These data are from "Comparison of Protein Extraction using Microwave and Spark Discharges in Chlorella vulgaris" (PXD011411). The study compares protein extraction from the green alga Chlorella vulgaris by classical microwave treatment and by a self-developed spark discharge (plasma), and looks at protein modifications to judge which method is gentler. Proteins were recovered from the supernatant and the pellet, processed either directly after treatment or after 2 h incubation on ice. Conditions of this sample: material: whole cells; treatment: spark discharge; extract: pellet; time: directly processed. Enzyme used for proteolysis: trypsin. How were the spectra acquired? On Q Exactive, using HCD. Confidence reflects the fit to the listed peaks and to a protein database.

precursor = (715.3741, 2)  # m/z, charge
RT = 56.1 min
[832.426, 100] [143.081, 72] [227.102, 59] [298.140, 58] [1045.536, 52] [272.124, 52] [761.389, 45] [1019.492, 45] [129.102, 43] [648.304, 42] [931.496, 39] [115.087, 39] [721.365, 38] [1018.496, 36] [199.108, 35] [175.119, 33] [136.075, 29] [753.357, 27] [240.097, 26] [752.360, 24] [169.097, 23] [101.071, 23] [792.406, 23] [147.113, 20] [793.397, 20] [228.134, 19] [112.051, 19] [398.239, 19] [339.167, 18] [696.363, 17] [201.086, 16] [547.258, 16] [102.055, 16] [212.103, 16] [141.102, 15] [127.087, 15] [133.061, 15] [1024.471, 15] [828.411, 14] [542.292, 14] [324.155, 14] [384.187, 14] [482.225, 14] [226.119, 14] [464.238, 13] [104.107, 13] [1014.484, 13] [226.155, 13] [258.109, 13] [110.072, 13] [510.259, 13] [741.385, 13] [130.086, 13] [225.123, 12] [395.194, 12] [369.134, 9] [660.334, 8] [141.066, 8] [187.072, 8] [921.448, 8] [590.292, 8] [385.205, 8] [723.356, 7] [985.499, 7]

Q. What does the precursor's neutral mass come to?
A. 1428.734 Da, obtained as 2 × (m/z − 1.00728).

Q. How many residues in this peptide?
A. The peptide has 14 residues.

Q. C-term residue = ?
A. The residue is arginine (R).

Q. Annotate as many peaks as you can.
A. y1 175.119, y5 547.258, y6 648.304, y7 761.389, y8 832.426, y9 931.496, y10 1045.536, b2 143.081, b3 272.124, b4 385.205, b5-NH3 482.225, a2 115.087, Imm-E 102.055

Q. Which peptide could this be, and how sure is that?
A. AAELNVALTNGNSR
Confidence: very strong, 99%
Probably co-isolated: LYQGGAPPEAAAADSGAASGPGPK (3+), giving y1 147.113, y4 398.239, y6 542.292, b6 590.292, y9 741.385, y12 1014.484